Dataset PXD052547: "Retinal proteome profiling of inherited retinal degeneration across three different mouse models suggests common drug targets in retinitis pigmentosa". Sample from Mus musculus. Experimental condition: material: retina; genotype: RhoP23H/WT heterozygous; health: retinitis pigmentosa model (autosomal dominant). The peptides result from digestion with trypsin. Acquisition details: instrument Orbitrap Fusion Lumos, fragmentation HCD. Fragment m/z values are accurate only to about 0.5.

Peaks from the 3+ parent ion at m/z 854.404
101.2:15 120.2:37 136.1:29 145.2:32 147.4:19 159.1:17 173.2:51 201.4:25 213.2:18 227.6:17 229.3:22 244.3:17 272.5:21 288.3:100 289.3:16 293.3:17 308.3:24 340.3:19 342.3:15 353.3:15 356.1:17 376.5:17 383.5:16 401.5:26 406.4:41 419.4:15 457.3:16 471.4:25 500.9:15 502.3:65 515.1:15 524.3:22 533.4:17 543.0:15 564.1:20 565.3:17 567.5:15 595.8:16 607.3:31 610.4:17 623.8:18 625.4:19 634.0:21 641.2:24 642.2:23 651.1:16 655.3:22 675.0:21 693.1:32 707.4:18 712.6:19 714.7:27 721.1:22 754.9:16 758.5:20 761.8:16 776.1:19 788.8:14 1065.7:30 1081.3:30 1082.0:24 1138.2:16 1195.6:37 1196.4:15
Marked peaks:
immonium F: 120.2
immonium Y: 136.1
a2: 145.2
y1: 147.4
b2: 173.2
y2-NH3: 229.3
b3: 288.3
y3-NH3: 342.3
y4-NH3: 471.4
y9++: 533.4
y10++: 607.3
y15+++: 623.8
y5: 625.4
b6: 693.1
y9: 1065.7
y17++: 1081.3
Best hit: TADLYEFC[Carbamidomethyl]FSDFPITEHELVK (prob. 0.99)
Share of listed intensity explained: 34%; Neutral mass: 2560.190 Da